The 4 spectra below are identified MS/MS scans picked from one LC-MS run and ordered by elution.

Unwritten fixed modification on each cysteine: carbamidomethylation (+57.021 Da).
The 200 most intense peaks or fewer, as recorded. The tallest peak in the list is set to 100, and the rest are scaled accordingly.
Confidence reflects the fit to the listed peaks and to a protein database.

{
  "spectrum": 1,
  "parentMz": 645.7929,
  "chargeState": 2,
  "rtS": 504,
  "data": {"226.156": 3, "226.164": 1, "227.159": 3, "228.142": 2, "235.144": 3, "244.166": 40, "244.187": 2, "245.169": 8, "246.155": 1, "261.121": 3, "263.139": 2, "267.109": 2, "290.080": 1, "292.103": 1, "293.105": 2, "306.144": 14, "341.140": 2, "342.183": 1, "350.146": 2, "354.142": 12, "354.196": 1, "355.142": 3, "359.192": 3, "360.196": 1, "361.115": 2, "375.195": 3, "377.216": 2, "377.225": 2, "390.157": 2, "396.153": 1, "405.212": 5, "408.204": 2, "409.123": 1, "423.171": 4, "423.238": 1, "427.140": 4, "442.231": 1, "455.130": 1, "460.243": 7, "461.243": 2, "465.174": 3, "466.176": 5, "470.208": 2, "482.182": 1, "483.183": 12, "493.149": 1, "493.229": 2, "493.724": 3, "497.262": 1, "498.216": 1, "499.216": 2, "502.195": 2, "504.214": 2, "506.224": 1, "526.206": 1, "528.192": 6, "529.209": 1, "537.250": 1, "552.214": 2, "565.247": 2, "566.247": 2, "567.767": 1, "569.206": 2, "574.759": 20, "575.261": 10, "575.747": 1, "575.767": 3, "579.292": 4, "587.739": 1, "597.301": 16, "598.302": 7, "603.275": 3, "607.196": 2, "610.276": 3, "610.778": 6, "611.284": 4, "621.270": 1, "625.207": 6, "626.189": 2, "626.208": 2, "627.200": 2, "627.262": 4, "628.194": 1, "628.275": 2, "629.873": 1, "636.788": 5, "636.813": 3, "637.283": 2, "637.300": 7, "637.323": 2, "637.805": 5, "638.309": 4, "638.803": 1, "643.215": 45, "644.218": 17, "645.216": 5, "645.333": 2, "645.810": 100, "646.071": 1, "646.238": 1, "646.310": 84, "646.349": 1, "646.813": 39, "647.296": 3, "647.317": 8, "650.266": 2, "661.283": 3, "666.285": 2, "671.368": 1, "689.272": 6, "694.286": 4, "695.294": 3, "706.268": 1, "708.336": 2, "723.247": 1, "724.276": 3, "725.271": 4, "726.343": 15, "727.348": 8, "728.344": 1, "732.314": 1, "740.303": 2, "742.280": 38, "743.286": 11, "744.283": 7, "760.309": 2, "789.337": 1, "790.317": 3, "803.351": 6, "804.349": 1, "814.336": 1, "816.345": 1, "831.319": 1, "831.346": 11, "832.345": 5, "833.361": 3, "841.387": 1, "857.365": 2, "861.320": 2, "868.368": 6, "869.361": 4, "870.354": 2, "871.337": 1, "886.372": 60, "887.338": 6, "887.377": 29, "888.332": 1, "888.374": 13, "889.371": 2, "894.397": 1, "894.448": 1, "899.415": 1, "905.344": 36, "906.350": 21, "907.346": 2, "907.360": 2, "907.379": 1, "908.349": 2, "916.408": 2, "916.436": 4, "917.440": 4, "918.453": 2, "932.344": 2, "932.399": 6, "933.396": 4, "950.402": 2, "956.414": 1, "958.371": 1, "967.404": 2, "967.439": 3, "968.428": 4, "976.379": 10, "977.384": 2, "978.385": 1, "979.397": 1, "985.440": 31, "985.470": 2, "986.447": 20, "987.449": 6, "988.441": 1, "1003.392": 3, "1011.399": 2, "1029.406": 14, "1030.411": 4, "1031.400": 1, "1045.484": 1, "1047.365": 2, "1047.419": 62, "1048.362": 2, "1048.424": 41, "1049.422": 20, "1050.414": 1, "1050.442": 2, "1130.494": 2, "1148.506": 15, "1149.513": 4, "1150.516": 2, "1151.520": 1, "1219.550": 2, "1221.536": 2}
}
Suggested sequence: AAYVCEHTDPK (very strong)
Modifications: only the fixed ones; Formula: C55H83N15O19S; Intensity explained: 47%
Assignments: y2 = 244.166, y3 = 359.192, y4 = 460.243, y5 = 597.301, y6 = 726.343, y7 = 886.372, y8 = 985.440, y8^2 = 493.229, y9 = 1148.506, y9^2 = 574.759, y10 = 1219.550, y10^2 = 610.276, b3 = 306.144, b4 = 405.212, b5 = 565.247, b6 = 694.286, b7 = 831.346, b8 = 932.399, b9 = 1047.419, y2-H2O = 226.156, y4-H2O = 442.231, y5-H2O = 579.292, y6-H2O = 708.336, y7-H2O = 868.368, y8-H2O = 967.439, y8-NH3 = 968.428, y9-H2O = 1130.494, b9-H2O = 1029.406, a5 = 537.250, a7 = 803.351, p-H2O^2 = 636.788, internal YV-CO = 235.144, internal YV = 263.139, internal EH = 267.109, internal CE = 290.080, internal HTD = 354.142, internal YVC = 423.171, internal CEH = 427.140, internal EHTD = 483.183, internal VCEH = 526.206, internal YVCE = 552.214, y2+i = 245.169, y3+i = 360.196, y4+i = 461.243, b5+i = 566.247, y9^2+i = 575.261, y9^2+2i = 575.767, y5+i = 598.302, b6+i = 695.294, y6+i = 727.348, a7+i = 804.349, b7+i = 832.345, y7+i = 887.377, y7+2i = 888.374, y7+3i = 889.371, b8+i = 933.396, y8+i = 986.447, y8+2i = 987.449, b9-H2O+i = 1030.411, b9+i = 1048.424, b9+2i = 1049.422, y9+i = 1149.513, y9+2i = 1150.516, y9+3i = 1151.520

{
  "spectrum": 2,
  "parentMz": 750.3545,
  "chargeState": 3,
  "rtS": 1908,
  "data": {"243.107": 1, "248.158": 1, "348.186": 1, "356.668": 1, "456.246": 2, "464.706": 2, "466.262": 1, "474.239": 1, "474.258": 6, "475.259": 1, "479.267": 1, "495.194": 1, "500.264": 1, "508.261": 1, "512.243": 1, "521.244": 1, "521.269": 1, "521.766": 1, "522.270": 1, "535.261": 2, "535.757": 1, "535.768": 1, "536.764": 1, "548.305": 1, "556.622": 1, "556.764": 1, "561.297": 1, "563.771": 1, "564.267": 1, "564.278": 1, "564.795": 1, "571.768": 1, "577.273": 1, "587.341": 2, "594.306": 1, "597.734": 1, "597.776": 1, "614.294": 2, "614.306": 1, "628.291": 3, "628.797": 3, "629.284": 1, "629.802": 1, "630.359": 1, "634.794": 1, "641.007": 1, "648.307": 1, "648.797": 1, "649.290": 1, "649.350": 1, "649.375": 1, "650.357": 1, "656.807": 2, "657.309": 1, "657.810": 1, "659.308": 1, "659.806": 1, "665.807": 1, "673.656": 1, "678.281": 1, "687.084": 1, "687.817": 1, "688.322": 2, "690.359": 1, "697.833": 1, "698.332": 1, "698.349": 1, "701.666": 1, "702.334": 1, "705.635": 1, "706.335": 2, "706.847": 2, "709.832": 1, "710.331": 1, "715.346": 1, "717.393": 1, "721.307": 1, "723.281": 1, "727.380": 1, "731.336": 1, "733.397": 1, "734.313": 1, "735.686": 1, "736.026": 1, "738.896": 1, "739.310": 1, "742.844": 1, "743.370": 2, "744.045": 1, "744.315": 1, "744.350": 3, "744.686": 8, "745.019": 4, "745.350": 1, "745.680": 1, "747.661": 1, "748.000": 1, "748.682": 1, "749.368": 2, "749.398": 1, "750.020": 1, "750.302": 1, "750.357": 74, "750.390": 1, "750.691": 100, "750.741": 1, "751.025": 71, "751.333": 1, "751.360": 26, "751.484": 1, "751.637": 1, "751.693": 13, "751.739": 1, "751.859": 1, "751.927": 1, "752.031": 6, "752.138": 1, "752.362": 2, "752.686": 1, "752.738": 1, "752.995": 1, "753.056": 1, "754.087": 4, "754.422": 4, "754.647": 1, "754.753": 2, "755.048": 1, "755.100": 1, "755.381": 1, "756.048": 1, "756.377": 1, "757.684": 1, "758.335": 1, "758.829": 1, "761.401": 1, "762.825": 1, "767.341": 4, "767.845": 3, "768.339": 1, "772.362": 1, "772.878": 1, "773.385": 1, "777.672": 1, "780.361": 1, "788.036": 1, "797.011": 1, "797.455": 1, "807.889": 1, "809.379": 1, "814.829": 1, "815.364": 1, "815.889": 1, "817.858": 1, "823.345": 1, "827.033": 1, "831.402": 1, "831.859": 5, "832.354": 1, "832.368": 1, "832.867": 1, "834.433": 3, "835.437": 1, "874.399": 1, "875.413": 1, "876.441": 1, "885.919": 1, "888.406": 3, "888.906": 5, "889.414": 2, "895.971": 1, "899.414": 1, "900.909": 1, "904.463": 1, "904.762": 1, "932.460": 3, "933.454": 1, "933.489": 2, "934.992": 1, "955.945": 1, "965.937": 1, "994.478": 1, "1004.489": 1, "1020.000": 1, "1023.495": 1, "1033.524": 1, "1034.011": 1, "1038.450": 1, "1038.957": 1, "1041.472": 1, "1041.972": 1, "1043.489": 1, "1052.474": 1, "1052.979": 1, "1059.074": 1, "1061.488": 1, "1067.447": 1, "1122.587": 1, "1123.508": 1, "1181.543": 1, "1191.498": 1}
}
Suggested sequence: RQEYIANGHGEYEEVPTEK (very strong)
Modifications: none; Formula: C97H145N27O35; Intensity explained: 66%
Assignments: y4 = 474.258, y7 = 831.402, y8 = 994.478, y9 = 1123.508, y11^2 = 659.308, y12^2 = 687.817, y14^2 = 780.361, b4 = 577.273, b5 = 690.359, b6 = 761.401, b8 = 932.460, b9^2 = 535.261, b10^2 = 563.771, b11^2 = 628.291, b12^2 = 709.832, b15^2 = 888.406, y4-H2O = 456.246, y18-NH3^2 = 1038.450, b6-H2O = 743.370, b9-NH3 = 1052.474, a6 = 733.397, a8 = 904.463, p-H2O^3 = 744.350, p-NH3^3 = 744.686, p^3 = 750.357, internal ANG = 243.107, y4+i = 475.259, b9^2+i = 535.768, b11^2+i = 628.797, y11^2+i = 659.806, b12^2+i = 710.331, p-NH3^3+i = 745.019, p-NH3^3+2i = 745.350, p-NH3^3+3i = 745.680, p^3+i = 750.691, p^3+2i = 751.025, p^3+3i = 751.360, b15^2+i = 888.906, b15^2+2i = 889.414, y18-NH3^2+i = 1038.957

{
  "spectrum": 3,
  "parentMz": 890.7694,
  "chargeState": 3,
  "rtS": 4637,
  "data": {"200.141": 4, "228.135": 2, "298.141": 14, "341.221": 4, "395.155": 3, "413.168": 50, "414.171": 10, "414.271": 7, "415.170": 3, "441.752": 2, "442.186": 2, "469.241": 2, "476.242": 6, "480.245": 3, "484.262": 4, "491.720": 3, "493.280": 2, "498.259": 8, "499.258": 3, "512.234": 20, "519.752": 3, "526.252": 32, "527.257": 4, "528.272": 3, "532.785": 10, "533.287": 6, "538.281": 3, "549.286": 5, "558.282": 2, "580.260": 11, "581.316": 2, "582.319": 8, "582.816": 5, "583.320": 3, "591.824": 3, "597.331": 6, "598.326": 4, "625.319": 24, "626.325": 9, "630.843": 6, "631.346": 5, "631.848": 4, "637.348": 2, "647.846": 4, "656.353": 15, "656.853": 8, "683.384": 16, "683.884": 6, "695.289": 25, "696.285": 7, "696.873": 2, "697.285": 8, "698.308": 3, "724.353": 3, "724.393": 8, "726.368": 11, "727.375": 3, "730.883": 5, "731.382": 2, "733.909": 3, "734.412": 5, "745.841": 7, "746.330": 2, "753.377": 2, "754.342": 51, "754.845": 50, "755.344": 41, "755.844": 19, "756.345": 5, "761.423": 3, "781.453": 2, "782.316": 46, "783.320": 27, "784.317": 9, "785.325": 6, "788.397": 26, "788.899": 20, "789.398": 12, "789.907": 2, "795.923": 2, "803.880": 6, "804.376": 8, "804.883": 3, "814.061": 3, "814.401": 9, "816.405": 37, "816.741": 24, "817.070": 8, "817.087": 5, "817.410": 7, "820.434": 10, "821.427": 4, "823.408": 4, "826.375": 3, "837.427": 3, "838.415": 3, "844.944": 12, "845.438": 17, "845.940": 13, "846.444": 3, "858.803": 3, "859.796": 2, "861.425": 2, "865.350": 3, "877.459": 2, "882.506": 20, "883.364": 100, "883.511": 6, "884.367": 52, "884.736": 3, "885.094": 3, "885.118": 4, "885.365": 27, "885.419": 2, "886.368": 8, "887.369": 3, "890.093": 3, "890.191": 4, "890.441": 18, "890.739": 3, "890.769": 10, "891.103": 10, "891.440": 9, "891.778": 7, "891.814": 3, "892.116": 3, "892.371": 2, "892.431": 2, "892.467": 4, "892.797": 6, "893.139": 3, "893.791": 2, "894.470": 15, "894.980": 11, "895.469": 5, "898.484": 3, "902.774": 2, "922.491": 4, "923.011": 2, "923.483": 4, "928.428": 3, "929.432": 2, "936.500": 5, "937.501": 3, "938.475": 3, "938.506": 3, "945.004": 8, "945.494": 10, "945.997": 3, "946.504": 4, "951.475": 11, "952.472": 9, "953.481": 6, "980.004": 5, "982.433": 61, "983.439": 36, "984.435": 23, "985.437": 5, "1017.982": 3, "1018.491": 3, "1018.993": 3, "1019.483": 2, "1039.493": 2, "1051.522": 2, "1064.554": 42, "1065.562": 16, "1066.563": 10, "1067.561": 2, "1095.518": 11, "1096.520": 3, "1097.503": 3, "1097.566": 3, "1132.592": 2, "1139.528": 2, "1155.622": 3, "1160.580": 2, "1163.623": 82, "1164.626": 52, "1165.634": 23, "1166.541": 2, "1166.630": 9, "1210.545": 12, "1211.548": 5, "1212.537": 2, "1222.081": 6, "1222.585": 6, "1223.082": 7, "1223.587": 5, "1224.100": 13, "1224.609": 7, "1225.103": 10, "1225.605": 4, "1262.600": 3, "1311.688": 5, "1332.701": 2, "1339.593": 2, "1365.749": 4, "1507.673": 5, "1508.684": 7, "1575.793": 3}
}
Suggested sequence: NILADGHVMIVPAEDIVTSDCCIK (very strong)
Modifications: only the fixed ones; Formula: C113H188N30O38S3; Intensity explained: 69%
Assignments: y4 = 580.260, y5 = 695.289, y6 = 782.316, y7 = 883.364, y7^2 = 442.186, y8 = 982.433, y8^2 = 491.720, y9 = 1095.518, y10 = 1210.545, y11 = 1339.593, y13 = 1507.673, y13^2 = 754.342, y14^2 = 803.880, y22^2 = 1222.081, b2 = 228.135, b3 = 341.221, b8 = 820.434, b9 = 951.475, b9^2 = 476.242, b10 = 1064.554, b10^2 = 532.785, b11 = 1163.623, b11^2 = 582.319, b12^2 = 630.843, b14^2 = 730.883, b15 = 1575.793, b15^2 = 788.397, b16^2 = 844.944, b17^2 = 894.470, b18^2 = 945.004, b23^2 = 1262.600, y7-H2O = 865.350, y13-NH3^2 = 745.841, b19-NH3^2 = 980.004, a2 = 200.141, a9 = 923.483, p-NH3^3 = 885.094, p^3 = 890.769, internal PAE = 298.141, internal PAED = 413.168, internal PAEDI = 526.252, internal PAEDIV = 625.319, internal PAED+i = 414.171, internal PAED+2i = 415.170, internal PAEDI+i = 527.257, b10^2+i = 533.287, b11^2+i = 582.816, b11^2+2i = 583.320, internal PAEDIV+i = 626.325, b12^2+i = 631.346, b12^2+2i = 631.848, b14^2+i = 731.382, y13^2+i = 754.845, y13^2+2i = 755.344, y13^2+3i = 755.844, y6+i = 783.320, y6+2i = 784.317, y6+3i = 785.325, b15^2+i = 788.899, b15^2+2i = 789.398, b15^2+3i = 789.907, y14^2+i = 804.376, y14^2+2i = 804.883, b16^2+i = 845.438, b16^2+2i = 845.940, b16^2+3i = 846.444, y7+i = 884.367, p^3+i = 891.103, p^3+2i = 891.440, p^3+3i = 891.778, b9+i = 952.472, b9+2i = 953.481, y8+i = 983.439, y8+2i = 984.435, y8+3i = 985.437, b10+i = 1065.562, b10+2i = 1066.563, b10+3i = 1067.561, y9+i = 1096.520, b11+i = 1164.626, b11+2i = 1165.634, b11+3i = 1166.630, y10+i = 1211.548, y22^2+i = 1222.585, y22^2+2i = 1223.082, y22^2+3i = 1223.587, y13+i = 1508.684

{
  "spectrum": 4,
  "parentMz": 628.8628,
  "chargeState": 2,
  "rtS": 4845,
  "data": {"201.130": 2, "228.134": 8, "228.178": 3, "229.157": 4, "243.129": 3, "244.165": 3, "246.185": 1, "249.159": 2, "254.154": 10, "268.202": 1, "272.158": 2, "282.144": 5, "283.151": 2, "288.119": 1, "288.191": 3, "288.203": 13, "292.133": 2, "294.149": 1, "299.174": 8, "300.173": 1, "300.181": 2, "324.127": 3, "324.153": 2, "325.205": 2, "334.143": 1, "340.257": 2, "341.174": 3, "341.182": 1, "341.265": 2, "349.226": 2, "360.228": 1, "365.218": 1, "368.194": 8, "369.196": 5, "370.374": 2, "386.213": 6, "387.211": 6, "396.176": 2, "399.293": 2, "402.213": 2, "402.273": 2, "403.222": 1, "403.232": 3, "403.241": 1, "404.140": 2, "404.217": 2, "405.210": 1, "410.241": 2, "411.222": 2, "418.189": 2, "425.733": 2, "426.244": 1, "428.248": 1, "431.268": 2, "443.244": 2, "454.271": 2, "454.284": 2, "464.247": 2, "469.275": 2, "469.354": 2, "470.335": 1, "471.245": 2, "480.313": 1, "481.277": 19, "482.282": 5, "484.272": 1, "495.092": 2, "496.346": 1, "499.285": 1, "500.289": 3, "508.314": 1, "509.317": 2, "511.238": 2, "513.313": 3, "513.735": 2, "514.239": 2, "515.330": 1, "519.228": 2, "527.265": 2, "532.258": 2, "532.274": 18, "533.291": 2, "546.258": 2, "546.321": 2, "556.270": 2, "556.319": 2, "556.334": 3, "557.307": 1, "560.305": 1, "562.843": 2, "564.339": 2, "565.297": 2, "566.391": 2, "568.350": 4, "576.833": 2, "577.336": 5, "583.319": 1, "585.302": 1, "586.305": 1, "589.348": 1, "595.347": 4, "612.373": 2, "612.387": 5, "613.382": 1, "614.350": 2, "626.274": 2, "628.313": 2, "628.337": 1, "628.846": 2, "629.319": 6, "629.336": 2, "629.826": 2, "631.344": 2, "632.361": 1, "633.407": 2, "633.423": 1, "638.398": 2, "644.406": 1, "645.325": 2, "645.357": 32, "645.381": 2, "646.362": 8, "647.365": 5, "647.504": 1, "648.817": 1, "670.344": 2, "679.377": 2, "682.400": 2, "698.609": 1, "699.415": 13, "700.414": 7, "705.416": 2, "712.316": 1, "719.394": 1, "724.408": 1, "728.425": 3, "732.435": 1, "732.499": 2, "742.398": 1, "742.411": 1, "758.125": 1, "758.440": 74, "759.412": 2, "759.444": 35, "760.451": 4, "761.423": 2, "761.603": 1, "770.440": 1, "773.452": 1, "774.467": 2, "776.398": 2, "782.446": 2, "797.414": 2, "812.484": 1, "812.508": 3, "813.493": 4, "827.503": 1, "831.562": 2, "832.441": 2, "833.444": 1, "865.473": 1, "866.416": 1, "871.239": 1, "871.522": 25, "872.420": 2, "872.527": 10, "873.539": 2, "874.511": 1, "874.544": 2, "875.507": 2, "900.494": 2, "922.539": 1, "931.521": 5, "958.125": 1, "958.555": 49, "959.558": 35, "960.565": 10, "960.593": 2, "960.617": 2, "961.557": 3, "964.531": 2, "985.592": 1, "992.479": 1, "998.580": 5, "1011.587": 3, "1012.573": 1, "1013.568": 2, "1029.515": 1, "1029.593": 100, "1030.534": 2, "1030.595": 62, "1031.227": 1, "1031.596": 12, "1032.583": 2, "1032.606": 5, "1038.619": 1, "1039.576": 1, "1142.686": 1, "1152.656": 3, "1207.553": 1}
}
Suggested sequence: NIASILLEDIR (strong); NIASILIEDIR (very weak)
The I/L forms fit the peaks equally well.
Modifications: none; Formula: C55H97N15O18; Intensity explained: 62%
Assignments for the leading candidate: y2 = 288.203, y3 = 403.232, y4 = 532.274, y5 = 645.357, y6 = 758.440, y7 = 871.522, y8 = 958.555, y9 = 1029.593, y10 = 1142.686, b2 = 228.134, b3 = 299.174, b5 = 499.285, b6 = 612.373, y9-H2O = 1011.587, y9-NH3 = 1012.573, y10-H2O^2 = 562.843, b3-NH3 = 282.144, b4-H2O = 368.194, b5-H2O = 481.277, b6-NH3 = 595.347, internal IAS = 272.158, internal ILL = 340.257, internal LLED = 471.245, b5-H2O+i = 482.282, y5+i = 646.362, y5+2i = 647.365, y6+i = 759.444, y6+2i = 760.451, y7+i = 872.527, y8+i = 959.558, y8+2i = 960.565, y9+i = 1030.595, y9+2i = 1031.596, y9+3i = 1032.606

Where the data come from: Taxon: Adineta vaga. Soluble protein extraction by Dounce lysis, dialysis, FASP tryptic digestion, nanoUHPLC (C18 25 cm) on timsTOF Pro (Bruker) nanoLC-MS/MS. The digesting enzyme was trypsin. Which instrument? timsTOF Pro.